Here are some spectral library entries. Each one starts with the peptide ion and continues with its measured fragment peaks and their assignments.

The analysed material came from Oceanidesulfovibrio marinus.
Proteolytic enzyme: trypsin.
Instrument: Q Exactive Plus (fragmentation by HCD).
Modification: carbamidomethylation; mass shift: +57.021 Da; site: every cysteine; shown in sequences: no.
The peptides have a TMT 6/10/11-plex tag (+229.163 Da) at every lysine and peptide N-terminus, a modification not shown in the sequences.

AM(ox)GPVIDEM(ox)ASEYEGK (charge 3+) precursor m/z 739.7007
102.055,7 "imm. E"; 136.075,14 "imm. Y"; 217.082,7 "int(SE)";
219.079,9 "int(M(ox)A)"; 229.118,9 "int(ID)"; 230.170,26 "whole tag";
245.076,15 "int(DE)"; 248.180,6; 259.074,6 "int(EM(ox)-H2O)";
277.084,9 "int(EM(ox))"; 293.112,7 "int(EY)"; 337.198,8;
343.253,8; 351.195,7; 358.160,8 "int(IDE)";
374.101,13 "int(DEM(ox)-H2O)"; 376.274,20 "y1"; 392.111,25 "int(DEM(ox))";
407.737,14; 433.296,100 "y2"; 465.251,9;
505.196,7 "int(IDEM(ox))"; 505.264,7 "b3"; 529.772,10;
562.338,52 "y3"; 637.386,7 "b5-CH4SO"; 676.385,6;
701.384,46 "b5"; 707.932,9; 708.409,67;
725.402,53 "y4"; 750.469,7 "b6-CH4SO"; 814.468,46 "b6";
854.444,16 "y5"; 929.495,18 "b7"; 941.476,20 "y6";
1012.514,9 "y7"; 1044.547,7; 1045.550,13;
1058.538,15 "b8"
Confidence: firm, 99%

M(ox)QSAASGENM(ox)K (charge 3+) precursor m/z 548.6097
102.055,37 "imm. E"; 145.061,19; 159.076,18;
187.072,33; 220.430,29; 230.170,72 "whole tag";
255.647,22; 264.652,24; 270.155,30;
279.160,32; 287.646,58; 287.673,38;
291.166,38; 296.652,25; 300.171,31;
319.181,18 "y3++"; 323.165,36; 334.184,25;
335.690,21; 343.189,23; 370.200,29;
376.276,100 "y1"; 424.221,26; 459.313,46 "y2-CH4SO";
506.273,21; 523.311,22 "y2"; 528.299,23 "b3-CH4SO";
557.314,35; 573.357,23 "y3-CH4SO"; 574.339,57;
599.335,62 "b4-CH4SO"; 637.355,23 "y3"; 663.334,48 "b4";
670.373,65 "b5-CH4SO"; 734.371,36 "b5"; 757.405,36 "b6-CH4SO";
760.404,18; 814.426,25 "b7-CH4SO"; 847.439,19;
943.471,21 "b8-CH4SO"
Confidence: firm, 99%

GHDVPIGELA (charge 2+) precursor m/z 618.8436
136.076,32; 175.119,12; 183.149,17;
187.071,4; 203.139,14 "y2"; 211.144,10;
230.170,20 "whole tag"; 265.118,11; 268.165,11 "int(PIG)";
270.142,4; 293.113,5; 300.155,5 "int(IGE)";
304.161,24; 305.679,7; 319.676,21;
321.130,100; 343.254,4; 368.202,18 "b5++";
369.212,6; 376.275,9; 397.207,22 "int(PIGE)";
410.747,5; 424.744,6 "b6++"; 453.255,11 "b7++";
489.306,6; 503.779,6; 516.297,6;
517.301,25; 517.777,13 "b8++"; 539.277,36 "b3";
593.340,5; 599.339,5 "y6"; 604.281,5;
638.345,59 "b4"; 828.442,4; 848.484,5 "b6";
933.440,10; 943.470,9; 1034.546,7 "b8";
1080.629,5
Confidence: firm, 99%

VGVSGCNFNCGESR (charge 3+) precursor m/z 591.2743
110.071,19; 120.081,100 "imm. F"; 133.043,51 "imm. C(cam)";
136.075,11; 162.087,10; 175.119,30 "y1";
214.082,9; 230.170,29 "whole tag"; 234.123,10 "int(NF-CO)";
249.123,11; 262.118,9 "int(NF)"; 262.150,59 "y2";
275.080,14 "int(CN)"; 277.678,22; 306.188,22;
329.238,14 "b1"; 348.684,13; 362.681,16;
376.274,12; 386.259,31 "b2"; 448.214,42 "y4";
457.332,14 "a3"; 485.328,73 "b3"; 525.765,14;
554.349,11 "b4-H2O"; 559.350,10; 559.845,25;
569.368,54; 572.359,49 "b4"; 608.244,52 "y5";
611.371,10 "b5-H2O"; 629.381,49 "b5"; 698.402,19;
705.261,17 "y6-NH3"; 722.287,69 "y6"; 761.420,11 "a6";
789.411,24 "b6"; 869.355,21 "y7"; 903.454,37 "b7";
983.398,13 "y8"
Confidence: firm, 99%

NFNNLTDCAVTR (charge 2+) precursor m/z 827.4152
158.092,6 "y1-NH3"; 175.119,42 "y1"; 206.847,6;
230.170,43 "whole tag"; 259.140,16 "y2-NH3"; 276.166,9 "y2";
316.218,9 "a1"; 344.212,41 "b1"; 358.208,6 "y3-NH3";
416.727,8; 463.286,11 "a2"; 467.253,10;
491.281,17 "b2"; 605.323,11 "b3"; 606.301,100 "y5";
719.367,20 "b4"; 721.325,6 "y6"; 781.910,7;
795.439,10; 805.406,9; 805.902,10;
818.410,11 "precursor-H2O++"; 818.901,69 "precursor-NH3++"; 822.378,9 "y7";
832.449,18 "b5"; 933.504,7 "b6"; 935.455,7 "y8";
1031.495,7 "b7-NH3"; 1048.525,48 "b7"; 1163.548,11 "y10";
1279.592,10 "b9"; 1310.614,15 "y11"; 1378.658,6 "b10";
1424.656,8; 1479.700,7 "b11"; 1495.700,15;
1496.696,16; 1497.697,18; 1498.701,18;
1499.705,24
Confidence: firm, 99%